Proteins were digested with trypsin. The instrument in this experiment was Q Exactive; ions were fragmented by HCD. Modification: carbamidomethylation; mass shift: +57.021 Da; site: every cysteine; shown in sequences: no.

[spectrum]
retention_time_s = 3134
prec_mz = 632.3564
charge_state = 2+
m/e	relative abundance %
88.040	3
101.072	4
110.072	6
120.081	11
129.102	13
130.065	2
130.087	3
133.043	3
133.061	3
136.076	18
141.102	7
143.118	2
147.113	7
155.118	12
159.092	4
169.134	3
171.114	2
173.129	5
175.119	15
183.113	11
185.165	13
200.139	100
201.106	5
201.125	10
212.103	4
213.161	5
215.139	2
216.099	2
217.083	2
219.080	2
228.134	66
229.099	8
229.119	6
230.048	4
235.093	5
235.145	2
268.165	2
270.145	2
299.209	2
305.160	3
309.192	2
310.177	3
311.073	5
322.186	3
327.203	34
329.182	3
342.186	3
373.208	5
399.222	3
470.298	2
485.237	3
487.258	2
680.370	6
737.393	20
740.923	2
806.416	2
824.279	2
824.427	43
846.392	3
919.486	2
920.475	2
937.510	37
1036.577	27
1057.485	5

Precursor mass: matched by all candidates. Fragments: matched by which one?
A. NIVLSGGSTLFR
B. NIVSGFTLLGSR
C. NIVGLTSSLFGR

Select A (NIVLSGGSTLFR). Series b and y, matched ions: 9 for A, 5 for B and 5 for C.

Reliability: 99%
Fragment annotation:
- a2, 200.14
- b2, 228.13
- y8, 824.43
- y9, 937.51
- b3, 327.20
- y10, 1036.58
- y7, 737.39
- y1, 175.12
- internal IV-CO, 185.17
- internal LS-H2O, 183.11
- F immonium, 120.08
- internal LS, 201.13
- y6, 680.37
- internal IV, 213.16
- internal LS-CO, 173.13
- y2, 322.19
- b3-NH3, 310.18
- y2-NH3, 305.16
- internal TL, 215.14
- y8-H2O, 806.42
- b3-H2O, 309.19
- a3, 299.21